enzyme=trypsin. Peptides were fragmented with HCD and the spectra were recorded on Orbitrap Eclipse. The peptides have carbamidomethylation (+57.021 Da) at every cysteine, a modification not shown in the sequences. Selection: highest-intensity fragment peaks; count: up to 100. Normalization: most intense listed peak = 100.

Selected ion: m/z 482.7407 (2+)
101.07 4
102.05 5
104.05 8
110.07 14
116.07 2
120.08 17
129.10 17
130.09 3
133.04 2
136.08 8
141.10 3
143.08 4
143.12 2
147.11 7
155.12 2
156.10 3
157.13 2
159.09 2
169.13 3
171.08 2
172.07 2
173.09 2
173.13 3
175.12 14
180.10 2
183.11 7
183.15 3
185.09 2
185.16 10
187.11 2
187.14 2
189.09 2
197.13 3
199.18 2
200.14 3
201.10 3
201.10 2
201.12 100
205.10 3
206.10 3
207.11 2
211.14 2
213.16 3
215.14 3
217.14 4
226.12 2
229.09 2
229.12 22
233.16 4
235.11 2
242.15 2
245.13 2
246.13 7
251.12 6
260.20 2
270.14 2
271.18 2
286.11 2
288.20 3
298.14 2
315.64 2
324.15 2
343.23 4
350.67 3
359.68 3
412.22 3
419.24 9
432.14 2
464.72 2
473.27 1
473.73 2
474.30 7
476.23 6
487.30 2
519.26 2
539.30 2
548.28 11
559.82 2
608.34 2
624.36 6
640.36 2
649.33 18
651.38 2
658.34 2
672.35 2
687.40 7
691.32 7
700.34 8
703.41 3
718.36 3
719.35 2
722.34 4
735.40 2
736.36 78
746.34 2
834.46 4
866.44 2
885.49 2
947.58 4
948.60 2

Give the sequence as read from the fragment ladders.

From precursor m/z 482.7407 and charge 2+, the neutral mass comes to 963.467 Da.

y series read C-terminus first; origin at water plus a proton (19.018):
y1 175.12: +156.10 = R
y2 288.20: +113.08 = L/I
y3 419.24: +131.04 = M
y4 548.28: +129.04 = E
y5 649.33: +101.05 = T
y6 736.36: +87.03 = S
The gap from the last y ion to the whole peptide (MH+) is 228.11, which corresponds to a gap consistent with D + L/I, or E + V

The steps fix (228.11 Da)STEMLR, where a mass stands for residues that they leave open. L stands for leucine or isoleucine, which have the same mass.

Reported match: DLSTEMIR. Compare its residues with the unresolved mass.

228.11: DL, 228.111 by calculation
Peptide mass: 963.470 Da (calculated).

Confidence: high, 99%
Fragment ions: 102.05 [immonium E], 104.05 [immonium M], 171.08 [int ST-18], 175.12 [y1], 189.09 [int ST], 201.12 [a2], 217.14 [int MI-28], 229.12 [b2], 245.13 [int MI], 271.18 [y2-17], 288.20 [y2], 298.14 [b3-18], 359.68 [y6-18(2+)], 419.24 [y3], 473.73 [precursor-18(2+)], 548.28 [y4], 649.33 [y5], 718.36 [y6-18], 719.35 [y6-17], 736.36 [y6]